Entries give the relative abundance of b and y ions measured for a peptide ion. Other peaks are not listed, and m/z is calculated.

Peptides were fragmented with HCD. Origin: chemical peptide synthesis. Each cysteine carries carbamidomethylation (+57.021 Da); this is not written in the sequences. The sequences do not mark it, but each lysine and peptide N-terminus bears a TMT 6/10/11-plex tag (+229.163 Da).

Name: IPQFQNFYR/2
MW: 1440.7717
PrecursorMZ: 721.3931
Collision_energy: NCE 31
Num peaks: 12
175.12 70 y1+
343.25 320 b1+
550.27 30 y8++
568.37 30 b3+
715.43 30 b4+
727.35 20 y5+
843.49 20 b5+
874.42 30 y6+
957.54 40 b6+
1099.53 999 y8+
1104.60 30 b7+
1267.67 40 b8+

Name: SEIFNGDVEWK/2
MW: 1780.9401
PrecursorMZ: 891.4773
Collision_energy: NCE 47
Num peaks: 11
317.20 400 b1+
376.28 250 y1+
446.24 999 b2+
559.33 240 b3+
562.36 140 y2+
691.40 40 y3+
706.40 60 b4+
790.47 20 y4+
820.44 40 b5+
877.46 10 b6+
992.49 90 b7+

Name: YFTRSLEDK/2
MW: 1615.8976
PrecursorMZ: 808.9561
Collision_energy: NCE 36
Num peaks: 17
376.28 999 y1+
393.23 140 b1+
491.30 170 y2+
539.31 40 y7++
540.30 70 b2+
563.81 40 b7++
612.84 40 y8++
620.35 60 y3+
621.32 380 b8++
641.35 50 b3+
733.43 60 y4+
797.45 100 b4+
820.46 150 y5+
997.57 20 b6+
1077.61 30 y7+
1126.61 150 b7+
1241.64 919 b8+

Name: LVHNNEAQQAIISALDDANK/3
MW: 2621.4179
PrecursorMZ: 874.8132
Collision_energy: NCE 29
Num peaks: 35
343.25 20 b1+
347.22 20 b4++
376.28 100 y1+
404.24 40 b5++
442.32 40 b2+
468.76 110 b6++
490.32 100 y2+
504.28 160 b7++
561.36 170 y3+
568.31 270 b8++
579.38 50 b3+
632.34 569 b9++
667.85 999 b10++
676.38 160 y4+
693.42 30 b4+
724.40 260 b11++
780.94 70 b12++
791.41 280 y5+
807.47 30 b5+
824.45 20 b13++
859.97 10 b14++
904.49 220 y6+
916.52 10 b15++
936.51 60 b6+
975.53 170 y7+
1007.55 90 b7+
1062.56 350 y8+
1135.61 80 b8+
1175.65 240 y9+
1263.66 30 b9+
1288.73 80 y10+
1334.70 40 b10+
1359.77 50 y11+
1447.79 30 b11+
1487.83 20 y12+

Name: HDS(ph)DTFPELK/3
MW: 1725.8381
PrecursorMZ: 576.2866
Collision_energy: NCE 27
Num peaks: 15
358.23 999 y4++
376.28 160 y1+
382.64 20 b4++
431.77 110 y5++
433.17 140 b5++
482.26 40 b2+
489.36 230 y2+
506.70 30 b6++
618.40 120 y3+
619.75 30 b8++
715.46 430 y4+
764.28 20 b4+
862.52 10 y5+
865.33 50 b5+
1012.40 50 b6+